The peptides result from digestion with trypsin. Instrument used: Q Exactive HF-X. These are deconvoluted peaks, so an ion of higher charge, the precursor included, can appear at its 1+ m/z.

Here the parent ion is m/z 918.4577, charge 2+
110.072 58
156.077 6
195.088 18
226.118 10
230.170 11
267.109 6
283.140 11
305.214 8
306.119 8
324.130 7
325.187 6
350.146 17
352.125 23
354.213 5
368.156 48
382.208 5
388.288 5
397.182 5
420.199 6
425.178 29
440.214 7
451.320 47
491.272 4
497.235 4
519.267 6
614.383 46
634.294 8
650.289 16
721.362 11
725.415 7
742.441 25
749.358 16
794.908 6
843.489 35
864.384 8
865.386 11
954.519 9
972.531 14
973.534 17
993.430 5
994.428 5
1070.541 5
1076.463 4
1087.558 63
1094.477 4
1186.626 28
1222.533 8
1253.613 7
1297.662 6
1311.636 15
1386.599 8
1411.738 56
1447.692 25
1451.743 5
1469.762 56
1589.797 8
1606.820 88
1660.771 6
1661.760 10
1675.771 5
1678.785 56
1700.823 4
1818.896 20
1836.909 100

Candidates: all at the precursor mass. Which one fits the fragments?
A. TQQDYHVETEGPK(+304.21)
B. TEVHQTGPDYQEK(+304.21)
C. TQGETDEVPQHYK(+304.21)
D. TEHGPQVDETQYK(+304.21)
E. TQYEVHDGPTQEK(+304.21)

D fits best.

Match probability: 99%
Peak labels: 1087.56 [y6], 110.07 [imm H], 1411.74 [y9], 368.16 [b3], 451.32 [y1], 614.38 [y2], 843.49 [y4], 425.18 [b4], 1186.63 [y7], 742.44 [y3], 195.09 [internal-HG], 973.53 [y5 iso1], 350.15 [b3-H2O], 650.29 [b6], 749.36 [b7], 972.53 [y5], 721.36 [a7], 283.14 [internal-GPQ], 226.12 [internal-PQ], 954.52 [y5-H2O], 306.12 [internal-EHG-H2O], 864.38 [b8], 1222.53 [b11], 305.21 [tag ion], 725.42 [y3-NH3], 324.13 [internal-EHG], 440.21 [internal-PQVD], 325.19 [internal-PQV], 267.11 [internal-EH], 420.20 [internal-HGPQ], 1297.66 [y8-NH3], 382.21 [internal-GPQV], 397.18 [a4], 994.43 [b9 iso1], 1070.54 [y6-NH3], 1451.74 [y10-NH3], 993.43 [b9], 1076.46 [b10-H2O], 1094.48 [b10]